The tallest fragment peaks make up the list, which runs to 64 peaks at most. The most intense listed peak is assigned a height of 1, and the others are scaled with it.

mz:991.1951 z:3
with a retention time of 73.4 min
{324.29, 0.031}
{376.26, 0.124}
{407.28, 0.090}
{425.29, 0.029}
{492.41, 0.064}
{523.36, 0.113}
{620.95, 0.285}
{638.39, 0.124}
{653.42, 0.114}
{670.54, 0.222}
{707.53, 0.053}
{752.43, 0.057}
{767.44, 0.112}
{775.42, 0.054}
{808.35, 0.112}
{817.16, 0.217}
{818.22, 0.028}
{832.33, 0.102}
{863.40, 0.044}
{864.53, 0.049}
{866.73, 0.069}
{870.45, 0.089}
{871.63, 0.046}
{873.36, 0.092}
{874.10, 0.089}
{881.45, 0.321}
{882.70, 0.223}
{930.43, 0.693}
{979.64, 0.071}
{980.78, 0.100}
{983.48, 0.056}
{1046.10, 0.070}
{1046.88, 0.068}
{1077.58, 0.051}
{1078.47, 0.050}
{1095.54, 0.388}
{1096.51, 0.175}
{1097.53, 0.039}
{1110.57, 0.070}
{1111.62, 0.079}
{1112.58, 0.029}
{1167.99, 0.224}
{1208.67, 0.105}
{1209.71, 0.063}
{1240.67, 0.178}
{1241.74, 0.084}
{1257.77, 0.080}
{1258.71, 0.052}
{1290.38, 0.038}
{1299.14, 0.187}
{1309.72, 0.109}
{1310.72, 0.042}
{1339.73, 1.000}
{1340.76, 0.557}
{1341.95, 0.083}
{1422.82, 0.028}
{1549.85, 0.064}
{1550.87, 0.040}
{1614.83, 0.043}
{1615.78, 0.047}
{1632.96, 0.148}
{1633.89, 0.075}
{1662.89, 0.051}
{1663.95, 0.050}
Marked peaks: [(376.26, "y1"), (523.36, "y2"), (638.39, "y3"), (767.44, "y4"), (881.45, "y5"), (1095.54, "y7"), (1208.67, "y8"), (1309.72, "y9"), (1422.82, "y10"), (1632.96, "y12"), (817.16, "y12++"), (866.73, "y13++"), (707.53, "b4"), (870.45, "b5"), (983.48, "b6"), (1111.62, "b7"), (1240.67, "b8"), (620.95, "b8++"), (1339.73, "b9"), (670.54, "b9++"), (1549.85, "b11"), (775.42, "b11++"), (1662.89, "b12"), (832.33, "b12++"), (882.70, "b13++"), (1046.10, "b16++"), (1167.99, "b18++"), (1299.14, "b20++"), (863.40, "y5-H2O"), (864.53, "y5-NH3"), (1077.58, "y7-H2O"), (871.63, "b5 13C"), (1096.51, "y7 13C"), (1112.58, "b7 13C"), (1209.71, "y8 13C"), (1241.74, "b8 13C"), (1310.72, "y9 13C"), (1340.76, "b9 13C"), (1550.87, "b11 13C"), (1633.89, "y12 13C"), (1663.95, "b12 13C")]
Candidates, best first:
1. [+229.1629]-TNFDYLQEVPILTLDVNEDFK[+229.1629], 99%
PTMs: a TMT 6/10/11-plex tag on the N-terminus and a TMT 6/10/11-plex tag on K21
Calculated monoisotopic mass: 2970.5632 Da
Share of listed intensity explained: 74%
Bond coverage: 15 of 20
Species: Homo sapiens
Precursor neutral mass: 2970.563 Da

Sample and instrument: The origin of the sample is Homo sapiens. The enzyme used for digestion was trypsin. The instrument was Orbitrap Fusion, and the fragmentation method was CID. MS2 resolution: low (0.5 m/z tolerance).